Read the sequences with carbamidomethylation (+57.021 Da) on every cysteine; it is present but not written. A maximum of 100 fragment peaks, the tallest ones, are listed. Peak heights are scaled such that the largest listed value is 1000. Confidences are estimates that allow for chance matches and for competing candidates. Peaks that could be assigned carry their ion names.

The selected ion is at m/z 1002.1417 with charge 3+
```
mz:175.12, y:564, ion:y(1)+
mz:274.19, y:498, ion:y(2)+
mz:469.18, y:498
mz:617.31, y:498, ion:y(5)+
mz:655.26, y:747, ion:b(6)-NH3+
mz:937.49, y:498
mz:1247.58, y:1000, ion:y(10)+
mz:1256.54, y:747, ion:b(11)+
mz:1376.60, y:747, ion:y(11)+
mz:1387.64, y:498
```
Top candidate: QGDQGWQDEVLMIQEGQCWVIDDVR (60%)
Measured neutral mass: 3003.403 Da

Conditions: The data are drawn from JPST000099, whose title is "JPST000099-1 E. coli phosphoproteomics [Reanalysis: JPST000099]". The sample is from Escherichia coli. Conditions of this sample: extract: phosphopeptide enrichment. The proteins were cleaved with trypsin. Mass spectrometer: TripleTOF 5600.